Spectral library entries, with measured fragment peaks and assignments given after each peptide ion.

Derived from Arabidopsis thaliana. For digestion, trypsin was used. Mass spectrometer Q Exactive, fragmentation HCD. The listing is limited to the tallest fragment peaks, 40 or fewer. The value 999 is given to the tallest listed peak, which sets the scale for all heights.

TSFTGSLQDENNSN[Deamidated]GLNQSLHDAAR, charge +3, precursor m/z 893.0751
189.0871 (402) [b2]
226.2390 (185)
226.2551 (294)
249.1230 (149) [FT internal]
317.1932 (227) [y3]
318.1450 (465) [b3-H2O]
336.1558 (176) [b3]
419.1913 (137) [b4-H2O]
432.2216 (160) [y4]
437.2025 (199) [b4]
569.2792 (346) [y5]
591.3047 (242) [y11^2+]
648.8194 (174) [y12^2+]
682.3622 (141) [y6]
692.3315 (158) [y13^2+]
769.3994 (184) [y7]
781.3575 (287) [y22^3+]
806.3813 (168) [y15^2+]
824.7068 (156)
830.3820 (368) [y23^3+]
870.8972 (166) [y16^2+]
887.0723 (364) [precursor-H2O^3+]
887.4050 (737) [precursor-NH3^3+]
919.9030 (132) [y17-NH3^2+]
928.4121 (534) [y17^2+]
983.9305 (315) [y18-NH3^2+]
992.4427 (549) [y18^2+]
1011.4969 (206) [y9]
1048.9825 (331) [y19^2+]
1083.9946 (127) [y20-NH3^2+]
1092.4952 (236) [y20^2+]
1093.0006 (379) [y20^2+ isotope]
1112.5040 (184) [y21-NH3^2+]
1121.0104 (999) [y21^2+]
1163.0300 (215) [y22-NH3^2+]
1171.5336 (722) [y22^2+]
1181.6078 (277) [y11]
1245.0690 (355) [y23^2+]
1296.6305 (204) [y12]
1383.6615 (130) [y13]
Match probability: 0.99

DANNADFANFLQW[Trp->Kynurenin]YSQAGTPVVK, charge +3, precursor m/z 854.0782
186.0872 (83) [AN internal]
187.0717 (101) [b2]
197.1283 (102) [PV internal]
226.2481 (506)
229.0931 (80) [NN internal]
242.1498 (109) [LQ internal]
246.1813 (212) [y2]
301.1120 (93) [b3]
302.1143 (99)
319.1404 (154) [QW[Trp->Kynurenin] internal]
333.1554 (79) [FAN internal]
398.1308 (104) [b4-NH3]
415.1582 (194) [b4]
442.3026 (783) [y4]
469.1669 (81) [b5-NH3]
486.1949 (385) [b5]
543.3505 (110) [y5]
584.1943 (113) [b6-NH3]
600.3720 (540) [y6]
601.2223 (139) [b6]
671.4089 (485) [y7]
731.2658 (103) [b7-NH3]
748.2888 (102) [b7]
782.4442 (101) [y8-NH3]
799.4678 (262) [y8]
802.3079 (90) [b8-NH3]
819.3190 (96)
886.4997 (999) [y9]
916.3443 (103) [b9-NH3]
933.3690 (169) [b9]
1049.5626 (540) [y10]
1063.4125 (151) [b10-NH3]
1080.4370 (286) [b10]
1176.4995 (126) [b11-NH3]
1193.5197 (95) [b11]
1194.5262 (99) [b11 isotope]
1222.6191 (77) [y11-NH3]
1239.6379 (379) [y11]
1350.6708 (83) [y12-NH3]
1367.6984 (212) [y12]
Match probability: 0.90

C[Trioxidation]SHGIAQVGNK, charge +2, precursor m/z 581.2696
120.9250 (42)
129.1024 (311) [y1-H2O]
130.0863 (43) [y1-NH3]
147.1130 (125) [y1]
161.7707 (36)
175.1191 (42)
201.1235 (53)
225.0987 (186) [SH internal]
226.1184 (52)
226.2359 (83)
226.2511 (999)
261.1558 (79) [y2]
282.1197 (44) [SHG internal]
318.1769 (399) [y3]
327.6000 (36)
367.2082 (114)
376.0923 (136) [b3]
395.2029 (62) [SHGI internal]
417.2455 (272) [y4]
426.5087 (38)
433.1139 (51) [b4]
462.2560 (405) [y9^2+]
466.2782 (64)
479.2466 (62)
488.2539 (92)
497.2616 (43) [y10-NH3^2+]
505.7726 (832) [y10^2+]
518.2031 (591) [a5]
528.2773 (60) [y5-NH3]
545.3052 (123) [y5]
546.1979 (283) [b5]
572.7567 (67) [precursor-NH3^2+]
589.2417 (55) [a6]
616.3411 (753) [y6]
617.2343 (175) [b6]
729.4218 (47) [y7]
745.2956 (144) [b7]
786.4473 (346) [y8]
816.3729 (58) [a8]
844.3635 (141) [b8]
Match probability: 0.90